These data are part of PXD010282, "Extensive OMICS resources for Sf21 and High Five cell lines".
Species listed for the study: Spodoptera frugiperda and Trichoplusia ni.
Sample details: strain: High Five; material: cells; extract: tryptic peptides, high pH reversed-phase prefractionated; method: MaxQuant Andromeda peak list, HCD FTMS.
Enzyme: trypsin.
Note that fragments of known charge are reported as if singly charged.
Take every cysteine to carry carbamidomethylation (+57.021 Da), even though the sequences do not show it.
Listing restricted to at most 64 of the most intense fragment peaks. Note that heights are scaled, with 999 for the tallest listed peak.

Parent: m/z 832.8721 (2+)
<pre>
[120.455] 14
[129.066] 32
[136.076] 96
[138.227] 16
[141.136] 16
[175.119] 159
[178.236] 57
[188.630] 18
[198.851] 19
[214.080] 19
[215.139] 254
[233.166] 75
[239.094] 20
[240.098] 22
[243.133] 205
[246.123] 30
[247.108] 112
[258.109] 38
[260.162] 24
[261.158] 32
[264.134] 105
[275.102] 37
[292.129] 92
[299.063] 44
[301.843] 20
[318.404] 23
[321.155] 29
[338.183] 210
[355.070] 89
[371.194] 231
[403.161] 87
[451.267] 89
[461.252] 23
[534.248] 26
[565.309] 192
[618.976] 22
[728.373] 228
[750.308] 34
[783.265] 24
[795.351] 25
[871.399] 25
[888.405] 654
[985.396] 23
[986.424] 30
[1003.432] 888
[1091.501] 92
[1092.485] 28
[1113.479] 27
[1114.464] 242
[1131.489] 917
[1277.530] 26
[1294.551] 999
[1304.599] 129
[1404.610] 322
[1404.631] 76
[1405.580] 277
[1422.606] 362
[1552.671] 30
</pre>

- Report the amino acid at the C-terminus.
  Residue: arginine (R).

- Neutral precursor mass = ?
  A neutral mass of 1663.730 Da follows from (m/z − 1.00728) × 2.

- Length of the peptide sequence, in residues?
  Its length is 12 residues.

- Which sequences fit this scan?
  1) LEQYQDCYNLYR: near certain

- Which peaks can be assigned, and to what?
  - 175.119: y1
- 338.183: y2
- 451.267: y3
- 565.309: y4
- 728.373: y5
- 888.405: y6
- 1003.432: y7
- 1131.489: y8
- 1294.551: y9
- 1422.606: y10
- 243.133: b2
- 371.194: b3
- 321.155: y2-NH3
- 1113.479: y8-H2O
- 1114.464: y8-NH3
- 1277.530: y9-NH3
- 1404.610: y10-H2O
- 1405.580: y10-NH3
- 215.139: a2
- 240.098: EQ-H2O internal
- 258.109: EQ internal
- 264.134: QY-CO internal
- 292.129: QY internal
- 136.076: imm(Y)

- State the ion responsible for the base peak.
  m/z 1294.551, ion y9, the last 9 residues (YQDCYNLYR), charge 1+.